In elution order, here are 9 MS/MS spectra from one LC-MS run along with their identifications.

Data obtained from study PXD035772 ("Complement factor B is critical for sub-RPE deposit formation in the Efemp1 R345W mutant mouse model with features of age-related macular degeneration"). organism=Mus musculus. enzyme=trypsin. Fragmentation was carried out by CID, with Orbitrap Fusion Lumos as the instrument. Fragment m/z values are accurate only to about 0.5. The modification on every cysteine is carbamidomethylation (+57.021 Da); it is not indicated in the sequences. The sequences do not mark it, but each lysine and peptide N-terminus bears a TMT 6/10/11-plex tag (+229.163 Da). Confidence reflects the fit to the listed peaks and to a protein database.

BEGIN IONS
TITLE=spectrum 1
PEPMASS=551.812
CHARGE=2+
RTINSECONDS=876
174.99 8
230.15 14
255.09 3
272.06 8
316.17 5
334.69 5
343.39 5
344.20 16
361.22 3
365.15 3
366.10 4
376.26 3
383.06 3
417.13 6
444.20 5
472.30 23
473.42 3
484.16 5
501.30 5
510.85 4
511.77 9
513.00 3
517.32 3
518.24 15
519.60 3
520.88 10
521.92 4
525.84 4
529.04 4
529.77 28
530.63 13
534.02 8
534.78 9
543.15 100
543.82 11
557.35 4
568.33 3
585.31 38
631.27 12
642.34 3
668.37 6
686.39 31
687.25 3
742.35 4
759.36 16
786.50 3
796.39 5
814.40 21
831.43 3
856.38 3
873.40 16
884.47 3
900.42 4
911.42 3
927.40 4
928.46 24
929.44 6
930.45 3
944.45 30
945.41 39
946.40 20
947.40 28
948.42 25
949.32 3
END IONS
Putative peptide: NQLTQNR
ID confidence: 0.99
Explained intensity: 51%
Precursor neutral mass: 1101.609 Da
Assignments: 174.99 (y(1)), 272.06 (y(2)-17), 344.20 (b(1)), 417.13 (y(3)), 444.20 (a(2)), 472.30 (b(2)), 473.42 (b(2) iso1), 501.30 (y(4)-17), 518.24 (y(4)), 543.15 (prec-18(2+)), 557.35 (a(3)), 568.33 (b(3)-17), 585.31 (b(3)), 631.27 (y(5)), 668.37 (b(4)-18), 686.39 (b(4)), 687.25 (b(4) iso1), 742.35 (y(6)-17), 759.36 (y(6)), 796.39 (b(5)-18), 814.40 (b(5)), 900.42 (a(6)), 911.42 (b(6)-17), 928.46 (b(6)), 929.44 (b(6) iso1)

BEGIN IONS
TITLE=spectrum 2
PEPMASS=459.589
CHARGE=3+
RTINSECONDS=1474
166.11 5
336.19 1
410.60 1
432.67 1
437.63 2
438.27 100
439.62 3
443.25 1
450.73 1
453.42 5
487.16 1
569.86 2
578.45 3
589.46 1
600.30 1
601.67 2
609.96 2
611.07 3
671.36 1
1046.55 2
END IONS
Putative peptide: EQLAM[Oxidation]VERR
ID confidence: 0.90
Explained intensity: 6%
Precursor neutral mass: 1375.745 Da
Assignments: 166.11 (y(2)(2+)), 671.36 (b(4)), 1046.55 (b(7))

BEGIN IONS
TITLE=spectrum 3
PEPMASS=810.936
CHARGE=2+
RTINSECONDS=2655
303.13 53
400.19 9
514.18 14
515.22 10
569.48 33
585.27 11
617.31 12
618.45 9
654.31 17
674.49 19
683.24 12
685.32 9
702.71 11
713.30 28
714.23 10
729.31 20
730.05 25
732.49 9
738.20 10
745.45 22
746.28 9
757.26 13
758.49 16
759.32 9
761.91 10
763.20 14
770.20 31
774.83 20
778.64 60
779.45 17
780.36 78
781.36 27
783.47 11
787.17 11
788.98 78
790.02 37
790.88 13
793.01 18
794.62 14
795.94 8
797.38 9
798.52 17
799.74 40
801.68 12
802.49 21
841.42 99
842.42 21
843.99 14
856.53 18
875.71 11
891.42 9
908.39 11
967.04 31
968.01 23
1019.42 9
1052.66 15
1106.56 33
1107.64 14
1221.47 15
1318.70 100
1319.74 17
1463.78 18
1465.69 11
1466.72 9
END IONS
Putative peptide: GLNAQQPPAPDQR
ID confidence: 0.99
Explained intensity: 41%
Precursor neutral mass: 1619.857 Da
Assignments: 303.13 (y(2)), 400.19 (b(2)), 514.18 (b(3)), 515.22 (y(4)), 585.27 (b(4)), 683.24 (y(6)), 685.32 (a(5)), 713.30 (b(5)), 714.23 (b(5) iso1), 780.36 (y(7)), 781.36 (y(7) iso1), 841.42 (b(6)), 842.42 (b(6) iso1), 891.42 (y(8)-17), 908.39 (y(8)), 1019.42 (y(9)-17), 1106.56 (b(9)), 1221.47 (y(11)), 1318.70 (b(11)), 1319.74 (b(11) iso1)

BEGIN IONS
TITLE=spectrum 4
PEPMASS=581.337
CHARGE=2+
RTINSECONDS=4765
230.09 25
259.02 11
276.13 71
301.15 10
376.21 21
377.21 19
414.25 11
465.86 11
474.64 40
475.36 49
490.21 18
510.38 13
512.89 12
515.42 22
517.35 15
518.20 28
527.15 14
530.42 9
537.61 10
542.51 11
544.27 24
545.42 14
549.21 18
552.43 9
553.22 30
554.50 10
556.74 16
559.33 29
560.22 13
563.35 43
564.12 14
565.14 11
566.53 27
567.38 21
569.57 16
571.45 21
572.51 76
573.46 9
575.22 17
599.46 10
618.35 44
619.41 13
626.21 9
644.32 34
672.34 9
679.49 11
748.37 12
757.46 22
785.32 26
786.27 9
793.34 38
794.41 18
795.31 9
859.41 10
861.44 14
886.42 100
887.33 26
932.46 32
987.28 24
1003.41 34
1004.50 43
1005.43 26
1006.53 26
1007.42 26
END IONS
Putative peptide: ALTELETR
ID confidence: 0.99
Explained intensity: 29%
Precursor neutral mass: 1160.659 Da
Assignments: 276.13 (y(2)), 301.15 (b(1)), 414.25 (b(2)), 515.42 (b(3)), 518.20 (y(4)), 572.51 (prec-18(2+)), 644.32 (b(4)), 748.37 (y(6)), 757.46 (b(5)), 861.44 (y(7)), 886.42 (b(6)), 887.33 (b(6) iso1)

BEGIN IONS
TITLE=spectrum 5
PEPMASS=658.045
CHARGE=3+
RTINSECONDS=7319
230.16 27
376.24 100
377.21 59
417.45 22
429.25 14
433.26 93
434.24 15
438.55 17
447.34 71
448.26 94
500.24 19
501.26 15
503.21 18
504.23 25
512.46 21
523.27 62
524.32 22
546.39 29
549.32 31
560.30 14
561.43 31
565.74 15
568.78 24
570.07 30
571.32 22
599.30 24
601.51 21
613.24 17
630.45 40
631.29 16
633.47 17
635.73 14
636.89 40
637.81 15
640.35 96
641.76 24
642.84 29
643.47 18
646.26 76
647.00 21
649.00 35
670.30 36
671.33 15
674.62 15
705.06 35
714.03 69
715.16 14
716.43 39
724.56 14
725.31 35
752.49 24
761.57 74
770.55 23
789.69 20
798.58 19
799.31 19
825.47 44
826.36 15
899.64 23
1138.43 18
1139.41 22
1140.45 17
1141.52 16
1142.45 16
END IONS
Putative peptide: ASPNLIGNTGANSLGK
ID confidence: 0.90
Explained intensity: 34%
Precursor neutral mass: 1971.113 Da
Assignments: 376.24 (y(1)), 433.26 (y(2)), 434.24 (y(2) iso1), 546.39 (y(3)), 549.32 (b(9)(2+)), 568.78 (b(10)-18(2+)), 571.32 (a(4)), 599.30 (b(4)), 613.24 (b(11)(2+)), 633.47 (y(4)), 670.30 (b(12)(2+)), 705.06 (b(13)-18(2+)), 714.03 (b(13)(2+)), 761.57 (b(14)-18(2+)), 770.55 (b(14)(2+)), 799.31 (b(15)(2+)), 825.47 (b(6)), 826.36 (b(6) iso1)

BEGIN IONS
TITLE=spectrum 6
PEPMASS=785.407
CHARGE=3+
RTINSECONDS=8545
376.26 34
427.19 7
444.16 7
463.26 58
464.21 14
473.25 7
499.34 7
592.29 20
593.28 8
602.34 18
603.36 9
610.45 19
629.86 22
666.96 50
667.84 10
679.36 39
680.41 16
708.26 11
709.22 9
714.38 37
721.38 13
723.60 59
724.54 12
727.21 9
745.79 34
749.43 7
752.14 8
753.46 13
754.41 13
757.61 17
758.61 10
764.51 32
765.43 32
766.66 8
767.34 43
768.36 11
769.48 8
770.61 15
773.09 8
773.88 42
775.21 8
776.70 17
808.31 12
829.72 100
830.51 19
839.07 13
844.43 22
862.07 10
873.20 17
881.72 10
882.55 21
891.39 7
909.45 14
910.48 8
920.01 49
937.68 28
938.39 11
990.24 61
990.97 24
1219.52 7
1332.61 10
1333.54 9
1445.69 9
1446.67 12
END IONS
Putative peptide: ITSAPDM[Oxidation]EEILTESESK
ID confidence: 0.90
Explained intensity: 52%
Precursor neutral mass: 2353.199 Da
Assignments: 376.26 (y(1)), 427.19 (b(2)-17), 444.16 (b(2)), 463.26 (y(2)), 464.21 (y(2) iso1), 592.29 (y(3)), 593.28 (y(3) iso1), 602.34 (b(4)), 603.36 (b(4) iso1), 610.45 (b(9)(2+)), 666.96 (b(10)(2+)), 679.36 (y(4)), 680.41 (y(4) iso1), 714.38 (b(11)-18(2+)), 723.60 (b(11)(2+)), 773.88 (b(12)(2+)), 808.31 (y(5)), 829.72 (b(13)-18(2+)), 891.39 (y(6)-18), 909.45 (y(6)), 910.48 (y(6) iso1), 990.24 (b(16)(2+)), 1219.52 (b(9)), 1332.61 (b(10)), 1333.54 (b(10) iso1), 1445.69 (b(11))

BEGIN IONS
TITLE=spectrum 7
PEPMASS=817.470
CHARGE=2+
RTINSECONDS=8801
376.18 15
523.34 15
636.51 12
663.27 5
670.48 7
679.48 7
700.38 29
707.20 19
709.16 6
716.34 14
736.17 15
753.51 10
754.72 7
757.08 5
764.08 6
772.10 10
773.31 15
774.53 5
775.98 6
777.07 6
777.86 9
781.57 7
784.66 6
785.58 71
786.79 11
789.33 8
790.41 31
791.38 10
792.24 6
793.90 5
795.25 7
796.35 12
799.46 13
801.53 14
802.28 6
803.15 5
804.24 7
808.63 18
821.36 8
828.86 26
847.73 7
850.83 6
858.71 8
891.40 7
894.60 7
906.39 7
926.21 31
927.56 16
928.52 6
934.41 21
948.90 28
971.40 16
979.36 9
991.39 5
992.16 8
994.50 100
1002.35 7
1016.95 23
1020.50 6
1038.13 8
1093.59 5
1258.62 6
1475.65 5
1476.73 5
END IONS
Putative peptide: FGSADNIPNLK
ID confidence: 0.90
Explained intensity: 18%
Precursor neutral mass: 1632.925 Da
Assignments: 376.18 (y(1)), 700.38 (y(4)), 707.20 (b(5)), 804.24 (b(6)-17), 808.63 (prec-18(2+)), 821.36 (b(6)), 906.39 (a(7)), 927.56 (y(6)), 928.52 (y(6) iso1), 934.41 (b(7)), 1258.62 (b(10))

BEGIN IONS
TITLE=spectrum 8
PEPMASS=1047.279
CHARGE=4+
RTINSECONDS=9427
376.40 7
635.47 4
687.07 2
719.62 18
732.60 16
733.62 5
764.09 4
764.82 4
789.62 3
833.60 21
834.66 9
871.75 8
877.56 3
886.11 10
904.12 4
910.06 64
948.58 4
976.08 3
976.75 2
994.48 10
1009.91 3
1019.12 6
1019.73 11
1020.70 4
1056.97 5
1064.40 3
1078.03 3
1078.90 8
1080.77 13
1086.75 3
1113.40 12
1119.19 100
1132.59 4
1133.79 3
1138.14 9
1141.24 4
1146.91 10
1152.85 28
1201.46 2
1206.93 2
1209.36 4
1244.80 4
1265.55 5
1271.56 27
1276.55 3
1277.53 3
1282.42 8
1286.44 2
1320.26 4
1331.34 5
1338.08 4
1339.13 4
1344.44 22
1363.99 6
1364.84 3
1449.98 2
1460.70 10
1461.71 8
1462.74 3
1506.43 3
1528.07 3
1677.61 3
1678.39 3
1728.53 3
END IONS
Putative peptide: ILISLATGNREEGGENRDQAQEDAQEIADTPSGDK
ID confidence: 0.90
Explained intensity: 22%
Precursor neutral mass: 4185.087 Da
Assignments: 376.40 (y(1)), 635.47 (y(4)), 732.60 (y(5)), 733.62 (y(5) iso1), 764.09 (b(12)(2+)), 833.60 (y(6)), 834.66 (y(6) iso1), 948.58 (y(7)), 1019.73 (y(8)), 1132.59 (y(9)), 1209.36 (y(20)(2+)), 1282.42 (y(34)(3+)), 1363.99 (b(23)(2+)), 1460.70 (y(12)), 1461.71 (y(12) iso1), 1528.07 (b(26)(2+)), 1677.61 (b(29)(2+))

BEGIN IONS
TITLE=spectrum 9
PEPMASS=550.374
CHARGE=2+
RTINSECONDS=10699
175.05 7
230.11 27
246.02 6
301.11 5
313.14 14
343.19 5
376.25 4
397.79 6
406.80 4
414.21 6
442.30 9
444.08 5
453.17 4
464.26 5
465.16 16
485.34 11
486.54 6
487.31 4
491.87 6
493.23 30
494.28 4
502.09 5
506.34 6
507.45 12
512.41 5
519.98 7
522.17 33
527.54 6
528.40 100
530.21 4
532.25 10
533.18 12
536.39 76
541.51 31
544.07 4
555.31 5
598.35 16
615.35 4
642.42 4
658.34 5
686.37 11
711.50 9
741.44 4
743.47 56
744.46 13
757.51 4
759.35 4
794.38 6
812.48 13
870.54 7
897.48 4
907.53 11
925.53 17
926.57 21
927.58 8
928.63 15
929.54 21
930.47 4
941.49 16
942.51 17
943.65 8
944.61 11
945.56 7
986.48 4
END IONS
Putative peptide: ALAILTLR
ID confidence: 0.90
Explained intensity: 18%
Precursor neutral mass: 1098.733 Da
Assignments: 175.05 (y(1)), 301.11 (b(1)), 414.21 (b(2)), 485.34 (b(3)), 541.51 (prec-18(2+)), 598.35 (b(4)), 615.35 (y(5)), 686.37 (y(6)), 711.50 (b(5)), 794.38 (b(6)-18), 812.48 (b(6)), 907.53 (b(7)-18), 925.53 (b(7))